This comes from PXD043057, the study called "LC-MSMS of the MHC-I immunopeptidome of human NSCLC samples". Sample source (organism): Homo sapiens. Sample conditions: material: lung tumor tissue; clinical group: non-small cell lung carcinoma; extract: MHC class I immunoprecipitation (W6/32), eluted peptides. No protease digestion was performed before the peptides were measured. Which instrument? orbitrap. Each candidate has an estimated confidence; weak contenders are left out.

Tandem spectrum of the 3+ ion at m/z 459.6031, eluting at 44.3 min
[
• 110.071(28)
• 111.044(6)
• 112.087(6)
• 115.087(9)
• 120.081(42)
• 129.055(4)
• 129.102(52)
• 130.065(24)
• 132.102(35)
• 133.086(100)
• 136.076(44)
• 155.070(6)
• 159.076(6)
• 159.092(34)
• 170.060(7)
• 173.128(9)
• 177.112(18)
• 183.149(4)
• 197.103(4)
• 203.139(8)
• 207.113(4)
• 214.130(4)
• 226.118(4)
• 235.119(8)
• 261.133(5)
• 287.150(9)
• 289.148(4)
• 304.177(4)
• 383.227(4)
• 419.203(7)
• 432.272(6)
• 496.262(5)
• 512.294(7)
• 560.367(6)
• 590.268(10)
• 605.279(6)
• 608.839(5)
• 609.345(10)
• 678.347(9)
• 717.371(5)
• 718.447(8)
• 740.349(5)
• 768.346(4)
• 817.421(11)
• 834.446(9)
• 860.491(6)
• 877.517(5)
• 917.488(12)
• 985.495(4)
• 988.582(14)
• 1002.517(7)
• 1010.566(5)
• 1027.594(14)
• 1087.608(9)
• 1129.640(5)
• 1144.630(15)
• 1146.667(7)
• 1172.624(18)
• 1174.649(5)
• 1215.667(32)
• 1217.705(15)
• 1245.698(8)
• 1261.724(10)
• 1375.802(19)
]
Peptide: FRKKWNKWAL
Confidence: 0.99
Modifications: none
Precursor error: -0.2 ppm
Share of listed intensity explained: 23%
Backbone bonds with an ion: 7 of 9
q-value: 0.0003
From protein: Pro-adrenomedullin (ADM, P35318)
Protein positions: 30-39
Neutral mass: 1375.787 Da
Assigned peaks:
- 112.087: imm R-NH3
- 120.081: imm F
- 132.102: y1
- 159.092: imm W
- 203.139: y2
- 287.150: b2-NH3
- 304.177: b2
- 432.272: b3
- 560.367: b4
- 860.491: b6
- 988.582: b7
- 1217.705: a9
- 1245.698: b9